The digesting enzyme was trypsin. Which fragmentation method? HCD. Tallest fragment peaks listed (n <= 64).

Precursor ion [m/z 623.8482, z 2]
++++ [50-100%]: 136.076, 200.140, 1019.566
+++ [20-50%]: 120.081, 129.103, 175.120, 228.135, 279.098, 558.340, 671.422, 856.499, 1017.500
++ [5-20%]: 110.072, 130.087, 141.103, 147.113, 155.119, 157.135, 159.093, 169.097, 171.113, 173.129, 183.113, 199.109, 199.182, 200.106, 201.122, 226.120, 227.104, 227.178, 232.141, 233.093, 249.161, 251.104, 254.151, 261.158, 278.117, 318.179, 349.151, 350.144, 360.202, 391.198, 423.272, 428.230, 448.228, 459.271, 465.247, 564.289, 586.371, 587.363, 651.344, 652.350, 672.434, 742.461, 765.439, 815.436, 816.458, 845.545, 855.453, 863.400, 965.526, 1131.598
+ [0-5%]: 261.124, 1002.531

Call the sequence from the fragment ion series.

The precursor m/z of 623.8482 at charge 2+ translates to a neutral mass of 1245.682 Da.

Reading from the C-terminal end, the y series starts at water plus a proton (19.018):
y1 175.120: +156.102 = R
y2 232.141: +57.021 = G
y3 360.202: +128.061 = Q
y4 459.271: +99.069 = V
y5 558.340: +99.069 = V
y6 671.422: +113.082 = L/I
y7 742.461: +71.039 = A
y8 856.499: +114.038 = N
y9 1019.566: +163.067 = Y
Step from the last y ion to MH+: 227.12 = a gap that may be A + R, or L/I + N, or Q + V (this step gives no order)

In the b series, reading runs from the N-terminus and begins at a proton (1.007):
b2 228.135: +227.128 = a gap that may be A + R, or L/I + N, or Q + V (this step gives no order)
b3 391.198: +163.063 = Y

Together the steps give <227.128>YNALVVQGR, with each open stretch written as its mass. Leu and Ile weigh the same, so both are written L.

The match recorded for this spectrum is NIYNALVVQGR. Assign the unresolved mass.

227.128 = NI (calculated 227.127)
Calculated mass 1245.683 Da; observed 1245.682 Da.

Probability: 0.99
Peaks accounted for: 175.120: y1, 232.141: y2, 360.202: y3, 459.271: y4, 558.340: y5, 671.422: y6, 742.461: y7, 856.499: y8, 1019.566: y9, 228.135: b2, 391.198: b3, 1002.531: y9-NH3, 200.140: a2, 278.117: YN internal, 349.151: YNA internal, 136.076: Y immonium